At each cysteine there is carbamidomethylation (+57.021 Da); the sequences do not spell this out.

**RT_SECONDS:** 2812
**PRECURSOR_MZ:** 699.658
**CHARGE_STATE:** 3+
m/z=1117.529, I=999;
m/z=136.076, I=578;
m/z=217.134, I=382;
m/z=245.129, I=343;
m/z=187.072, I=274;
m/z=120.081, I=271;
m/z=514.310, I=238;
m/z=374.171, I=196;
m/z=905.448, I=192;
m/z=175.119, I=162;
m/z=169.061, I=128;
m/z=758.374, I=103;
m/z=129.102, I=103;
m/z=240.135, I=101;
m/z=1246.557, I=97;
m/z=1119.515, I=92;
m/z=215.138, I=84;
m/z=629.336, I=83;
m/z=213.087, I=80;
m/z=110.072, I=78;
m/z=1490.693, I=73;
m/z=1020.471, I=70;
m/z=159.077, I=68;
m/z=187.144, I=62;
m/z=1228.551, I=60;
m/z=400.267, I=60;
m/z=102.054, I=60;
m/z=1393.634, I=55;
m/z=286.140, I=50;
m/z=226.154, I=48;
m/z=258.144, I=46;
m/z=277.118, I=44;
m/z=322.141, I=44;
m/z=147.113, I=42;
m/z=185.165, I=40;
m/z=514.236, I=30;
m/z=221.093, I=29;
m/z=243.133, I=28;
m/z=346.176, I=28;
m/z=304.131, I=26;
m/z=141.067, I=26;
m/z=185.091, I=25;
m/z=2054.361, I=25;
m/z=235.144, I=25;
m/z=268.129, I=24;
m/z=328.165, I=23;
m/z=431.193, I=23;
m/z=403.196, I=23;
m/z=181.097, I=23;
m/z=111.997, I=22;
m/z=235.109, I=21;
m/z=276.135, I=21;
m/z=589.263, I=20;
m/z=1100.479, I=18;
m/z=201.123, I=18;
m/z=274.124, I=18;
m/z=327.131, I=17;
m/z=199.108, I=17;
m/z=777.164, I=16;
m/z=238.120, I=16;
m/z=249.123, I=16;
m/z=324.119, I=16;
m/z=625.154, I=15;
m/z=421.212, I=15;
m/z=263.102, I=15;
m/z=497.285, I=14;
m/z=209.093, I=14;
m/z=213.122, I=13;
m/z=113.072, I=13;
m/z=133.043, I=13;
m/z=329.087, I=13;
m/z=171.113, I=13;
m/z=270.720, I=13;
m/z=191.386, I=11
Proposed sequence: EGVYGTPFEPDFEDNPKR
Estimated probability: 0.99
Modifications: none | Theoretical neutral mass: 2095.9487 Da | Explained intensity: 82% | Bonds covered: 12 of 17 | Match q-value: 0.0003 | From protein: Glycogen synthase (glgA, S6A4N1) | Protein positions: 96-113 | Order not fixed by the main ion series: E1-G2, Y4-T6, F8-E9, P16-K17
Assignments: y9 (1117.529) | Imm-Y (136.076) | int(PF-CO) (217.134) | int(PF) (245.129) | b2 (187.072) | Imm-F (120.081) | y4 (514.310) | int(PFE) (374.171) | y7 (905.448) | y1 (175.119) | b2-H2O (169.061) | y6 (758.374) | y5 (629.336) | int(PD) (213.087) | y12 (1490.693) | y8 (1020.471) | a2 (159.077) | y10-H2O (1228.551) | y3 (400.267) | a1 (102.054) | y11 (1393.634) | b3 (286.140) | int(PK) (226.154) | a3 (258.144) | int(FE) (277.118) | int(YGT) (322.141) | int(YG) (221.093) | int(TPF) (346.176) | int(YGT-H2O) (304.131) | int(PD-CO) (185.091) | b3-H2O (268.129) | int(TPF-H2O) (328.165) | b4-H2O (431.193) | int(GTPF) (403.196) | int(TP-H2O) (181.097) | int(DF-CO) (235.109) | b6-H2O (589.263) | int(DNP) (327.131) | int(TP) (199.108) | int(FE-CO) (249.123) | int(DF) (263.102) | y4-NH3 (497.285) | int(TP-CO) (171.113)

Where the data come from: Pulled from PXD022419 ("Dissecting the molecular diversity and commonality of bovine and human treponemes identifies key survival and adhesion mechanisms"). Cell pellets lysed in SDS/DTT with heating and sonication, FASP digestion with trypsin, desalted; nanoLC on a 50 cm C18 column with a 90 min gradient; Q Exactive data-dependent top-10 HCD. Experimental condition: organism: Treponema pedis; material: cell pellet. Enzyme used for proteolysis: trypsin. The instrument in this experiment was Q Exactive.